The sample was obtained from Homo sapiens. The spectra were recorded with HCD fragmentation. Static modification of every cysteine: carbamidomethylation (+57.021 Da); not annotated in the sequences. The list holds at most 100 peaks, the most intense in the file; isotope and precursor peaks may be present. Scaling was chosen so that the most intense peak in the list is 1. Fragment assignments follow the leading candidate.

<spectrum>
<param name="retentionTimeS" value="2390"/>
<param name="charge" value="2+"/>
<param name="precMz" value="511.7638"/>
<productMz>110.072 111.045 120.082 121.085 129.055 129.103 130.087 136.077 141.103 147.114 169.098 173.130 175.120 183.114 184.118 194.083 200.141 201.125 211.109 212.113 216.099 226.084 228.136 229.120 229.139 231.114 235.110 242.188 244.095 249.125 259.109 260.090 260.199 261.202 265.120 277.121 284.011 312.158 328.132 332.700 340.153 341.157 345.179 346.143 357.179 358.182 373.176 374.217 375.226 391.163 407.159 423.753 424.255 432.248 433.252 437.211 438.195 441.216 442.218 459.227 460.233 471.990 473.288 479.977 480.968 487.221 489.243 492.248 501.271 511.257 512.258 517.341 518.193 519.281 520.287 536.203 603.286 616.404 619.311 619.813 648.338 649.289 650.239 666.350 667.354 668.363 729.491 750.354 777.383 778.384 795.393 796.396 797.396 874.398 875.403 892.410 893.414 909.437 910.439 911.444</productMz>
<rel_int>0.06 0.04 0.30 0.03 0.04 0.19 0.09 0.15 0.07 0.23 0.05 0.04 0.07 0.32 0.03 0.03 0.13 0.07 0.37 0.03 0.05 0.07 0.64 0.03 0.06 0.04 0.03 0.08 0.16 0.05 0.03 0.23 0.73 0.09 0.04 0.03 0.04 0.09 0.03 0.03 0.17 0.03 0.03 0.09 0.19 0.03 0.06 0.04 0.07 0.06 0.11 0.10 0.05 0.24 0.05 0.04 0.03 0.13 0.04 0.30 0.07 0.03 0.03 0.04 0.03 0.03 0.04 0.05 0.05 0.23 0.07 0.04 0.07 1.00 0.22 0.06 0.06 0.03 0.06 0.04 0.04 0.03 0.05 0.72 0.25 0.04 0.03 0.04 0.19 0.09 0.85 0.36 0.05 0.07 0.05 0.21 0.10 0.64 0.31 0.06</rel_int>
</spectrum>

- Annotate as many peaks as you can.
  y1 (147.114) | y2 (260.199) | y3 (375.226) | y4 (432.248) | y5 (519.281) | y6 (666.350) | y7 (795.393) | y8 (909.437) | b2 (228.136) | b3 (357.179) | y1-H2O (129.103) | y1-NH3 (130.087) | y2-H2O (242.188) | y5-H2O (501.271) | y6-H2O (648.338) | y7-H2O (777.383) | y8-NH3 (892.410) | b2-NH3 (211.109) | b3-NH3 (340.153) | b4-NH3 (487.221) | a2 (200.141) | internal DL-CO (201.125) | internal NE-CO (216.099) | internal NE-H2O (226.084) | internal DL (229.120) | internal FS (235.110) | internal NE (244.095) | internal EF-CO (249.125) | internal EF-H2O (259.109) | internal SGD (260.090) | internal EF (277.121) | internal SGDL (373.176) | internal NEF (391.163) | internal FSGD (407.159) | imm(F) (120.082) | imm(F) isotope (121.085) | b2-NH3 isotope (212.113) | b2 isotope (229.139) | y2 isotope (261.202) | b3-NH3 isotope (341.157) | b3 isotope (358.182) | y4 isotope (433.252) | y5 isotope (520.287) | y6 isotope (667.354) | y6 2nd isotope (668.363) | y7-H2O isotope (778.384) | y7 isotope (796.396) | y7 2nd isotope (797.396) | y8-NH3 isotope (893.414) | y8 isotope (910.439) | y8 2nd isotope (911.444)

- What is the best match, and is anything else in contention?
  LNEFSGDLK
Confidence in the match: 99%

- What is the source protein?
  Transferrin receptor protein 2 (TFR2, Q9UP52), residues 657 to 665.